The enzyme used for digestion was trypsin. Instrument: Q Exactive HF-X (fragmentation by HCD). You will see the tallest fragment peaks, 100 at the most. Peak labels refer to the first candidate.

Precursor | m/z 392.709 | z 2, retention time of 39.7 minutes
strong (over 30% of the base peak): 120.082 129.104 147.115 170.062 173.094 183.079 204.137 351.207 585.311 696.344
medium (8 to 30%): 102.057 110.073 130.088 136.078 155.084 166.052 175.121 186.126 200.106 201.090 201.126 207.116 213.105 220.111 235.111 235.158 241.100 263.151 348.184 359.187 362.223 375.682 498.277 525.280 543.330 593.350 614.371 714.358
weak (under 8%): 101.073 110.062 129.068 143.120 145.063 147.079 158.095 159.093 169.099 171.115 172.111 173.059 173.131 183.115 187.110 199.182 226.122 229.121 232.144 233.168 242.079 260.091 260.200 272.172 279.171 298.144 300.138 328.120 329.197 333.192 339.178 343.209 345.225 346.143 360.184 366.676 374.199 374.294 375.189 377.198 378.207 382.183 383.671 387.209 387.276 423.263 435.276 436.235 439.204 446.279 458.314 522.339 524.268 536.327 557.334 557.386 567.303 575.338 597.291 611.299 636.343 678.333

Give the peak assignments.
101.073,imm. Q
120.082,imm. F
129.104,y1-H2O
130.088,y1-NH3
147.115,y1
172.111,a2
183.079,b2-NH3
186.126,y2-H2O
187.110,y2-NH3
200.106,b2
204.137,y2
348.184,y6-H2O 2+
351.207,y3
382.183,int SFF
439.204,int SFFG
498.277,y4
567.303,y5-H2O
585.311,y5
696.344,y6-NH3

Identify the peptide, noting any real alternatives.
AQSFFGK - 99%

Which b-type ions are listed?
b2.

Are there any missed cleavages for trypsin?
None present.

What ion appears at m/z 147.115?
It is y1 at m/z 147.115: the last residue (K), charge 1+.